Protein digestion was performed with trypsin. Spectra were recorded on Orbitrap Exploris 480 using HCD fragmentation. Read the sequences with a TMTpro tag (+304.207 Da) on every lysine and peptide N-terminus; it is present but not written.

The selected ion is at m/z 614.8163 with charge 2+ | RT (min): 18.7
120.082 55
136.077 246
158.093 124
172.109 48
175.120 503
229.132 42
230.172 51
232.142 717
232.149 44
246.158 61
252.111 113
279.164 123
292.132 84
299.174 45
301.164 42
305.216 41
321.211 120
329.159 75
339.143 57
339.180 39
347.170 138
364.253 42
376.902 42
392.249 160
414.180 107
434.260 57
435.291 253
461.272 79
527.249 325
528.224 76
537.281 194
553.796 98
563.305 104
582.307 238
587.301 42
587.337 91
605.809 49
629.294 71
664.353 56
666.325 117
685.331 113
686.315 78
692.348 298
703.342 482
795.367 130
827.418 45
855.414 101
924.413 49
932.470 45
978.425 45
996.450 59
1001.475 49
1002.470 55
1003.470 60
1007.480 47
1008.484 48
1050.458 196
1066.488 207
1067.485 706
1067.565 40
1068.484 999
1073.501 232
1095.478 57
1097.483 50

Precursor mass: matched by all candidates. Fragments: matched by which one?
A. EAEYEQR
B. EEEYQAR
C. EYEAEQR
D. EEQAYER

Best fit: B

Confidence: near certain, 99%
Assignments:
* 136.077 = Y immonium
* 158.093 = y1-NH3
* 175.120 = y1
* 229.132 = y2-NH3
* 246.158 = y2
* 305.216 = intact tag
* 434.260 = b1
* 537.281 = y4
* 563.305 = b2
* 605.809 = precursor-H2O++
* 664.353 = a3
* 666.325 = y5
* 692.348 = b3
* 795.367 = y6
* 827.418 = a4
* 855.414 = b4